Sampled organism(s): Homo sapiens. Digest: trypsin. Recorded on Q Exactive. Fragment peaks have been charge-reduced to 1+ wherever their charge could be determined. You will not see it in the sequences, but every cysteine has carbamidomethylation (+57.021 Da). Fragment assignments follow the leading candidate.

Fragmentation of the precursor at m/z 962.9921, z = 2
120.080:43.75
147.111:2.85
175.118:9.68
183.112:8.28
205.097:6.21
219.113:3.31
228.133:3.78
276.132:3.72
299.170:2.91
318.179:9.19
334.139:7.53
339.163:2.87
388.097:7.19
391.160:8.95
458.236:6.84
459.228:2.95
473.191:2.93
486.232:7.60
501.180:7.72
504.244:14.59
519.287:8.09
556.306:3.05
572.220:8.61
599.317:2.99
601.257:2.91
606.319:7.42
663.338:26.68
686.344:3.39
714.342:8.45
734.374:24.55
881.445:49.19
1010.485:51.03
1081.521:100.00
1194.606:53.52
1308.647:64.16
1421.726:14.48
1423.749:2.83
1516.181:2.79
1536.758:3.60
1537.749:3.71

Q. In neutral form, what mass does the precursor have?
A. Mass (neutral) 1923.970 Da, computed as (m/z − 1.00728) × 2.

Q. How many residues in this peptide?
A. Its length is 19 residues.

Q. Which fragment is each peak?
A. 175.118: y1, 519.287: y5, 606.319: y6, 663.338: y7, 734.374: y8, 881.445: y9, 1010.485: y10, 1081.521: y11, 1194.606: y12, 1308.647: y13, 1421.726: y14, 1536.758: y15, 318.179: b3, 504.244: b5, 486.232: b5-H2O, 599.317: b6-H2O, 714.342: b7-NH3, 205.097: internal-GF, 219.113: internal-FA, 228.133: internal-LN, 276.132: internal-GFA, 299.170: internal-NLA, 334.139: internal-FAD, 391.160: internal-GFAD, 120.080: immonium F, 1537.749: y15 M+1

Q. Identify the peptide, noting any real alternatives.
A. {"LGFADLNLAEFAGSGSTVR": "almost certain, 99%"}

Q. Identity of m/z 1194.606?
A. The m/z 1194.606 peak is y12, meaning the last 12 residues (LAEFAGSGSTVR), charge 1+.

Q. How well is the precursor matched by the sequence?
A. The m/z should be 962.9918 in theory, so the error is +0.3 ppm.

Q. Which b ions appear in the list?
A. b3 and b5.